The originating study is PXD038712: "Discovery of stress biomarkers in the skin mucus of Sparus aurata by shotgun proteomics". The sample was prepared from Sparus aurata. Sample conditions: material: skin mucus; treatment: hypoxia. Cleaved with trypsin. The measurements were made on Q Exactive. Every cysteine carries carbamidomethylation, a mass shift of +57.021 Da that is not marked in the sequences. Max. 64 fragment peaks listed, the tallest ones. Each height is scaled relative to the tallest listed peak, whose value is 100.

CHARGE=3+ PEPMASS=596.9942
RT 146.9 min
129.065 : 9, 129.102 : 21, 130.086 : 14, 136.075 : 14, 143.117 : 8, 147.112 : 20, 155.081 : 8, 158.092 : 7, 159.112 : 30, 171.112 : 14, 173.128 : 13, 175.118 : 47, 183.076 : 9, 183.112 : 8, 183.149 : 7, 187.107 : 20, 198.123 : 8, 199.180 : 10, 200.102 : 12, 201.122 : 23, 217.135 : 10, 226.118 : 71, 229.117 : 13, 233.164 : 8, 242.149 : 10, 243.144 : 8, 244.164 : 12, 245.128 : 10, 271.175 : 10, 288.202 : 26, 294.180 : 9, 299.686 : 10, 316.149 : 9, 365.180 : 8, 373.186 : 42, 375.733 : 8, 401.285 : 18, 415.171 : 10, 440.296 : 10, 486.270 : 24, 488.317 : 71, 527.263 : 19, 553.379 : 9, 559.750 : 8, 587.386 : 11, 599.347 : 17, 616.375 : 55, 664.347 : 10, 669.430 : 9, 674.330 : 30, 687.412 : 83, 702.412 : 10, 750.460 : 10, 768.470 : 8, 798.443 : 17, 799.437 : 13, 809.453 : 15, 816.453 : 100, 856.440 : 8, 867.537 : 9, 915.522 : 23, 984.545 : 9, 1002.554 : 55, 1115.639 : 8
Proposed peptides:
* LGMPQFLSVEAQSLLR, 99%
Modifications: none
Calculated mass: 1787.9604 Da
Error: +0.2 ppm
Matched intensity: 74%
Bonds covered: 12 of 15
Protein match: Ribosomal protein S6 kinase (RPS6KA1, A0A671VA79)
Location: 307-322
Protein's organism: Sparus aurata
Neutral mass: 1787.961 Da
Matched peaks: 175.118 [y1], 288.202 [y2], 401.285 [y3], 488.317 [y4], 616.375 [y5], 687.412 [y6], 816.453 [y7], 915.522 [y8], 1002.554 [y9], 1115.639 [y10], 171.112 [b2], 527.263 [b5], 674.330 [b6], 158.092 [y1-NH3], 271.175 [y2-NH3], 599.347 [y5-NH3], 299.686 [y5-H2O++], 798.443 [y7-H2O], 984.545 [y9-H2O], 856.440 [b8-H2O], 143.117 [a2], 159.112 [internal SV-CO], 173.128 [internal LS-CO], 183.112 [internal LS-H2O], 187.107 [internal SV], 198.123 [internal PQ-CO], 200.102 [internal AQ], 201.122 [internal LS], 226.118 [internal PQ], 229.117 [internal VE], 316.149 [internal SVE], 373.186 [internal PQF], 486.270 [internal PQFL]